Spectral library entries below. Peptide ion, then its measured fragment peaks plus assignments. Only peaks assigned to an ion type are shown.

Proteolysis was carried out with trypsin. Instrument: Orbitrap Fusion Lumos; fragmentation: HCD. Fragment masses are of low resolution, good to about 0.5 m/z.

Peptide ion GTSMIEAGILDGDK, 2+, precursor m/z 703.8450
1031.59 : 35 [y10 13C]
1030.65 : 54 [y10]
918.51 : 28 [y9 13C]
917.51 : 100 [y9]
899.45 : 25 [y9-H2O]
788.43 : 56 [y8]
717.47 : 44 [y7]
660.28 : 27 [y6]
547.31 : 38 [y5]
490.23 : 22 [b5]
434.14 : 23 [y4]
359.11 : 20 [b4-H2O or y7^2]
319.27 : 24 [y3]
301.23 : 20 [y3-H2O]
246.12 : 22 [b3]
228.10 : 35 [b3-H2O]
Probability correct: 99%

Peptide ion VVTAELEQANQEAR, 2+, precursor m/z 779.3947
1360.69 : 31 [y12 13C]
1359.66 : 61 [y12]
1259.65 : 21 [y11 13C]
1258.69 : 37 [y11]
1188.51 : 30 [y10 13C]
1187.55 : 51 [y10]
1170.63 : 12 [y10-NH3]
1169.59 : 12 [y10-H2O]
1059.53 : 32 [y9 13C]
1058.58 : 79 [y9]
946.53 : 34 [y8 13C]
945.49 : 100 [y8]
928.47 : 12 [y8-NH3]
817.53 : 21 [y7 13C]
816.48 : 61 [y7]
689.34 : 12 [y6 13C]
688.37 : 53 [y6]
617.38 : 22 [y5]
500.31 : 12 [b5]
375.17 : 12 [y3]
371.23 : 12 [b4]
357.28 : 12 [y3-H2O]
300.21 : 18 [b3]
246.23 : 12 [y2]
199.10 : 24 [b2]
171.07 : 39 [a2]
Probability correct: 99%

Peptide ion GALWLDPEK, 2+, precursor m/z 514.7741
901.50 : 9 [y7 13C]
900.55 : 16 [y7]
788.44 : 50 [y6 13C]
787.46 : 100 [y6]
638.44 : 3 [b6-H2O]
602.35 : 24 [y5 13C]
601.38 : 71 [y5]
489.22 : 7 [y4 13C]
488.27 : 26 [y4]
470.25 : 3 [y4-H2O]
450.92 : 7 [y7^2]
428.28 : 10 [b4]
394.42 : 8 [y6^2]
374.22 : 15 [y3 13C]
373.21 : 87 [y3]
355.22 : 7 [y3-H2O]
276.11 : 4 [y2]
242.18 : 13 [b3]
159.08 : 23 [imm(W)]
Probability correct: 99%

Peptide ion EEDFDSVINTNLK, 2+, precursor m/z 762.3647
1266.79 : 24 [y11 13C]
1265.71 : 29 [y11]
1151.67 : 15 [y10 13C]
1150.65 : 23 [y10]
1004.56 : 38 [y9 13C]
1003.57 : 74 [y9]
986.55 : 13 [y9-NH3]
985.57 : 11 [y9-H2O]
889.57 : 24 [y8 13C]
888.53 : 68 [y8]
802.51 : 14 [y7 13C]
801.55 : 46 [y7]
705.29 : 12 [b6-H2O]
703.51 : 23 [y6 13C]
702.52 : 100 [y6]
618.21 : 14 [b5-H2O]
590.36 : 18 [y5 13C]
589.35 : 66 [y5]
572.33 : 21 [y5-NH3]
503.20 : 19 [b4-H2O]
475.24 : 46 [y4]
458.26 : 10 [y4-NH3]
374.20 : 37 [b3 or y3]
357.08 : 18 [b3-H2O 13C]
356.12 : 60 [b3-H2O]
259.05 : 15 [b2]
241.08 : 38 [b2-H2O]
231.07 : 29 [a2]
Probability correct: 99%

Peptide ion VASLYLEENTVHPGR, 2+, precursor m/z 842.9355
1514.86 : 16 [y13]
1427.77 : 16 [y12]
1315.77 : 37 [y11 13C]
1314.73 : 38 [y11]
1152.55 : 37 [y10 13C]
1151.58 : 83 [y10]
1039.50 : 15 [y9 13C]
1038.55 : 93 [y9]
909.54 : 30 [y8]
834.18 : 40 [parent-H2O^2]
793.58 : 13 [y14^2]
780.53 : 32 [y7]
763.55 : 14 [y7-H2O 13C]
762.47 : 26 [y7-H2O]
565.42 : 14 [y5]
466.34 : 36 [y4]
329.12 : 100 [y3]
258.10 : 22 [b3]
240.14 : 14 [b3-H2O]
175.03 : 17 [y1]
Probability correct: 99%

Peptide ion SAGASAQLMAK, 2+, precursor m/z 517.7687
877.48 : 57 [y9 13C]
876.54 : 100 [y9]
858.53 : 5 [y9-H2O]
820.47 : 9 [y8 13C]
819.49 : 17 [y8]
749.43 : 32 [y7 13C]
748.46 : 75 [y7]
730.46 : 5 [y7-H2O]
662.43 : 10 [y6 13C]
661.44 : 26 [y6]
591.43 : 5 [y5 13C]
590.41 : 14 [y5]
463.28 : 4 [y4 13C]
462.32 : 14 [y4]
429.91 : 9 [y9-H2O^2]
365.78 : 5 [y7-H2O^2]
349.25 : 13 [y3]
287.18 : 13 [b4]
269.16 : 6 [b4-H2O]
259.18 : 10 [a4]
218.17 : 10 [y2]
216.11 : 41 [b3]
201.14 : 7 [y2-NH3]
200.15 : 5 [y2-H2O]
159.03 : 40 [b2]
Probability correct: 99%